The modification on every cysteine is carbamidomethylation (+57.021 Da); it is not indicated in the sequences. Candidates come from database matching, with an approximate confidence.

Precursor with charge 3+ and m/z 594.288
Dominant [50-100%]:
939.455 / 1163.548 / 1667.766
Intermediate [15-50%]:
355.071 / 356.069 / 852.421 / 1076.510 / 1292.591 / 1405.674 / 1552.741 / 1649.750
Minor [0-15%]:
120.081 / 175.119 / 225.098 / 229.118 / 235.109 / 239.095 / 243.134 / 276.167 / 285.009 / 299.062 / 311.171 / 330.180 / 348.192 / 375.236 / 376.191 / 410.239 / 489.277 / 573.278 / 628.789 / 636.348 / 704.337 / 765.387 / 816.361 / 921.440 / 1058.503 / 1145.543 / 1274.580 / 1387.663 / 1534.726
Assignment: LN(deam)FLESHSSEFNVTR
Certainty: highly likely, 95%
PTMs: deamidation on N2
Chemical formula: C78H117N21O27
Theoretical neutral mass: 1779.8428 Da
Explained intensity: 79%
Matched peaks:
175.12 → y1
276.17 → y2
375.24 → y3
636.35 → y5
765.39 → y6
852.42 → y7
939.46 → y8
1076.51 → y9
1163.55 → y10
1405.67 → y12
1552.74 → y13
1667.77 → y14
229.12 → b2
376.19 → b3
489.28 → b4
1292.59 → b11
921.44 → y8-18
1058.50 → y9-18
1145.54 → y10-18
573.28 → y10-18^2+
1387.66 → y12-18
1534.73 → y13-18
1649.75 → y14-18
1274.58 → b11-18
348.19 → a3
225.10 → SH internal
243.13 → LE internal
120.08 → imm(F)

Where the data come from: Species listed for the study: Spodoptera frugiperda and Trichoplusia ni. Sample details: strain: High Five; material: cells; extract: tryptic peptides, high pH reversed-phase prefractionated; method: MaxQuant Andromeda peak list, HCD FTMS. Proteins were proteolysed with trypsin. Fragment peaks have been charge-reduced to 1+ wherever their charge could be determined.